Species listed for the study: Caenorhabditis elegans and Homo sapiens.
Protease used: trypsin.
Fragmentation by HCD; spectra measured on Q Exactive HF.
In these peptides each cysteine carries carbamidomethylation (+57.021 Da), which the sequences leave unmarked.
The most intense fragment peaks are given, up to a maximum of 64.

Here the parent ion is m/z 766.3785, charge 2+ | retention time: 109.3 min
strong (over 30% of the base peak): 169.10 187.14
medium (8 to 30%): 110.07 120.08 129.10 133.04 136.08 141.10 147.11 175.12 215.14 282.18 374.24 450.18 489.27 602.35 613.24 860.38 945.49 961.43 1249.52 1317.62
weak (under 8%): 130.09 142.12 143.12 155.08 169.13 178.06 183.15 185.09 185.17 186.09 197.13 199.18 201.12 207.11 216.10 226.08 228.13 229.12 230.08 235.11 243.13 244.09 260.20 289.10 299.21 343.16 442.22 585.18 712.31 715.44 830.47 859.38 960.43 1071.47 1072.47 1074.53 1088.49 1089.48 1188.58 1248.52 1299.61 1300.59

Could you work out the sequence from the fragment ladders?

In neutral form, the 2+ precursor at m/z 766.3785 has a mass of 1530.742 Da.

y ions in order from the C-terminus, measured from water plus a proton (19.018):
y1 147.11: +128.09 = K
y2 260.20: +113.09 = L/I
y3 374.24: +114.04 = N
y4 489.27: +115.03 = D
y5 602.35: +113.08 = L/I
y6 715.44: +113.09 = L/I
y7 830.47: +115.03 = D
y8 945.49: +115.02 = D
y9 1074.53: +129.04 = E
y10 1188.58: +114.05 = N
y11 1317.62: +129.04 = E
Whole peptide (MH+) minus the last y ion: 214.13 = a gap (could be L/I + T, in either order)

Partial sequence: [214.13]ENEDDLLDNLK. Any L could be I.

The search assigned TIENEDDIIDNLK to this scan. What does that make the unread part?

214.13 Da is TI, whose residues add up to 214.132.
The whole peptide comes to 1530.741 Da, against 1530.742 measured.

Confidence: near certain, 99%
Identified fragments:
mz,ion
147.11,y1
260.20,y2
374.24,y3
489.27,y4
602.35,y5
715.44,y6
830.47,y7
945.49,y8
1074.53,y9
1188.58,y10
1317.62,y11
215.14,b2
129.10,y1-H2O
130.09,y1-NH3
1299.61,y11-H2O
1300.59,y11-NH3
197.13,b2-H2O
187.14,a2
201.12,int DI-CO
216.10,int EN-CO
226.08,int EN-H2O
228.13,int NL
229.12,int DI
230.08,int DN
243.13,int IE
244.09,int EN
343.16,int IDN